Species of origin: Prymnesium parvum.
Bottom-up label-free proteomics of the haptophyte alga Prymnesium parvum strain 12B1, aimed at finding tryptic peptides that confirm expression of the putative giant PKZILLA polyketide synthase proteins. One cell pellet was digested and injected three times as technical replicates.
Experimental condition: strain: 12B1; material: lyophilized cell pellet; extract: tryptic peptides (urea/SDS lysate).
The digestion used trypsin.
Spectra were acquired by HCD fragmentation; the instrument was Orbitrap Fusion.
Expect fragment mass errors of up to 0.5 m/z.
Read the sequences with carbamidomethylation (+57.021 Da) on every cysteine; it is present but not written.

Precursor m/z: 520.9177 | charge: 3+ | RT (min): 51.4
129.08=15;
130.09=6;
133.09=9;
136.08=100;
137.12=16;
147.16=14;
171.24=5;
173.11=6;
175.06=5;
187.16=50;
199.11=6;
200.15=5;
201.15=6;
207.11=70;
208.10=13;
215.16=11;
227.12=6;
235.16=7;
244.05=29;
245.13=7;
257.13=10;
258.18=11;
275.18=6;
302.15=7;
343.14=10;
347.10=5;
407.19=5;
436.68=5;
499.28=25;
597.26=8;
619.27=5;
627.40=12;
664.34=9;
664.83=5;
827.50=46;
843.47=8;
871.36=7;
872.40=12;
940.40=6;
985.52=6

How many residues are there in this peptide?
13 residues long.

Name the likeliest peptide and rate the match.
1) AYDQVIHDCAIQK (high, 99%)

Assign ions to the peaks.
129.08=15 [y1-H2O or y2-H2O++];
130.09=6 [?];
133.09=9 [?];
136.08=100 [imm. Y];
137.12=16 [?];
147.16=14 [y1];
171.24=5 [?];
173.11=6 [?];
175.06=5 [?];
187.16=50 [?];
199.11=6 [?];
200.15=5 [?];
201.15=6 [?];
207.11=70 [a2];
208.10=13 [?];
215.16=11 [?];
227.12=6 [?];
235.16=7 [b2];
244.05=29 [?];
245.13=7 [?];
257.13=10 [y2-H2O];
258.18=11 [y2-NH3];
275.18=6 [y2];
302.15=7 [?];
343.14=10 [?];
347.10=5 [?];
407.19=5 [?];
436.68=5 [?];
499.28=25 [?];
597.26=8 [?];
619.27=5 [y5];
627.40=12 [?];
664.34=9 [?];
664.83=5 [?];
827.50=46 [b7];
843.47=8 [?];
871.36=7 [y7];
872.40=12 [?];
940.40=6 [?];
985.52=6 [?]